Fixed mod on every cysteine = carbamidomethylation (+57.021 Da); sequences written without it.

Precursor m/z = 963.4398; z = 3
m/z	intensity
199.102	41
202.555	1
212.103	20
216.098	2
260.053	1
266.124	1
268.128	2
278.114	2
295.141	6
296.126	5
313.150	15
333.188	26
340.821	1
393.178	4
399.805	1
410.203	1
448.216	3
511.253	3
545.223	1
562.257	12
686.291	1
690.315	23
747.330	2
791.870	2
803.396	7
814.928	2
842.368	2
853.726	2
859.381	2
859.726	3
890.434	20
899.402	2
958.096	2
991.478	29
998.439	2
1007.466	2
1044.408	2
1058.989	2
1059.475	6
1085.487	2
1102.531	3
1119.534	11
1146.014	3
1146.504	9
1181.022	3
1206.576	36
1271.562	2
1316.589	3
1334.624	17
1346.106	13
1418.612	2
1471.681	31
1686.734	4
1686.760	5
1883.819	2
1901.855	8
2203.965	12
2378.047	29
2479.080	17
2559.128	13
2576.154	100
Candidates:
#1 TPNPTSSSSQSQSQHQSQTSIQNDSAR (0.99)
Modifications: none
Formula: C112H182N40O50
Bonds covered: 20 of 26
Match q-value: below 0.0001
Protein's organism: Sordaria macrospora
Peak assignments:
| m/z | ion |
|---|---|
| 212.103 | int PN |
| 216.098 | y4-NH3^2 |
| 266.124 | int QH |
| 295.141 | b3-H2O |
| 296.126 | b3-NH3 |
| 313.150 | b3 |
| 333.188 | y3 |
| 393.178 | b4-NH3 |
| 410.203 | b4 |
| 448.216 | y4 |
| 511.253 | b5 |
| 545.223 | y5-NH3 |
| 562.257 | y5 |
| 690.315 | y6 |
| 791.870 | y14-NH3^2 |
| 803.396 | y7 |
| 859.381 | b9 |
| 890.434 | y8 |
| 899.402 | y16-NH3^2 |
| 991.478 | y9 |
| 1058.989 | y19^2 |
| 1119.534 | y10 |
| 1146.014 | y21^2 |
| 1181.022 | y22-NH3^2 |
| 1206.576 | y11 |
| 1271.562 | b13-H2O |
| 1334.624 | y12 |
| 1471.681 | y13 |
| 1686.760 | y15 |
| 1901.855 | y17 |
| 2203.965 | y20 |
| 2378.047 | y22 |
| 2479.080 | y23 |
| 2559.128 | y24-NH3 |
| 2576.154 | y24 |

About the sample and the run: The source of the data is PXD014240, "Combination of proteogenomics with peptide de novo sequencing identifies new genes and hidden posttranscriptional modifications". The sample was sourced from Sordaria macrospora. Conditions of this sample: strain: R19027 (wild type); genotype: wild type; genome: PRJNA391581; material: mycelium; time: 7 days; medium: BMM liquid medium; method: trypsin digestion, pH 8. Proteins were digested with trypsin.